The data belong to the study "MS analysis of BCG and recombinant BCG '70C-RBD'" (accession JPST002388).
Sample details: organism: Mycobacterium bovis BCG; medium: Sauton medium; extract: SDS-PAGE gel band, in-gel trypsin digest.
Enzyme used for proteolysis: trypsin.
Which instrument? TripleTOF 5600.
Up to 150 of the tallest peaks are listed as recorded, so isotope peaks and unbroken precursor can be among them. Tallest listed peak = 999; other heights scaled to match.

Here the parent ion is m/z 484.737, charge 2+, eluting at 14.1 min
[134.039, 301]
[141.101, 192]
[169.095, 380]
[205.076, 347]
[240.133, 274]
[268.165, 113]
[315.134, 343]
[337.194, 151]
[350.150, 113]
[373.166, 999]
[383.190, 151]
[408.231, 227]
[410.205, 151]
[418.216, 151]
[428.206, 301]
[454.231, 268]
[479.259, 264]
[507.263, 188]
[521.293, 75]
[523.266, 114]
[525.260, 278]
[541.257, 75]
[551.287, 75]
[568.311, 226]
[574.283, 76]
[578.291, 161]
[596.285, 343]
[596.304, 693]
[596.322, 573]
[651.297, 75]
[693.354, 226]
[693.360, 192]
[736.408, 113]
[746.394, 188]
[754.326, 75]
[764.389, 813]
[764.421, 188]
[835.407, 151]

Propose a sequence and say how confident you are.
#1 IGADAPAPAAD, probability 98%

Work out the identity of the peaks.
AP-CO internal: 141.101
AP internal: 169.095
y2: 205.076
APA internal: 240.133
y4: 373.166
b5-H2O: 410.205
b5: 428.206
b6-H2O: 507.263
b6: 525.260
y6: 541.257
b7-H2O: 578.291
b7: 596.304
b8: 693.354
b9-H2O: 746.394
b9: 764.389

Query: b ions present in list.
b5, b6, b7, b8 and b9.

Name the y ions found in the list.
y2, y4 and y6.